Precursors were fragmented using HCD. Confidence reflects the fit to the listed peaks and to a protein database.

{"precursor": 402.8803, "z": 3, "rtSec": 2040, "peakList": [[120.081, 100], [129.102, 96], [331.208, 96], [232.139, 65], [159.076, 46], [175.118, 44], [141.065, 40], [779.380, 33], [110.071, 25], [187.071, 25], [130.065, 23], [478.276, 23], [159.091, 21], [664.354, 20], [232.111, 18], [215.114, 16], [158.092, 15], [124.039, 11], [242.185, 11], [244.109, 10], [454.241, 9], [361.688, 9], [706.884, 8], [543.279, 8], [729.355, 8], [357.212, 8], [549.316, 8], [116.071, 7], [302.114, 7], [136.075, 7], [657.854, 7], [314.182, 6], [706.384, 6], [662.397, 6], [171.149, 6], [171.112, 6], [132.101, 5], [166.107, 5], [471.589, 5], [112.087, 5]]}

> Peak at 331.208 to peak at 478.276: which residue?
The observed gap, 147.068, agrees with the residue mass of phenylalanine (F), 147.068.

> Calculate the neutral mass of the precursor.
By the relation M = (m/z − 1.00728) × 3, M is 1205.619 Da.

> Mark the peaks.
{"112.087": "immonium R-NH3", "120.081": "immonium F", "158.092": "y1-NH3", "159.076": "a2", "159.091": "immonium W", "166.107": "y3++", "175.118": "y1", "187.071": "b2", "215.114": "y2-NH3", "232.139": "y2", "242.185": "internal LK", "302.114": "internal DW", "314.182": "y3-NH3", "331.208": "y3", "357.212": "internal LKD", "454.241": "y7++", "478.276": "y4", "543.279": "b5", "664.354": "y5", "729.355": "b6", "779.380": "y6"}

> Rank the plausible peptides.
GELKDWFVGR (99%)

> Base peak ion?
Peak m/z 120.081 -> immonium F: the immonium ion of phenylalanine.

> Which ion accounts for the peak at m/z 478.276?
m/z 478.276 is assigned as y4, that is, the last 4 residues (FVGR), charge 1+.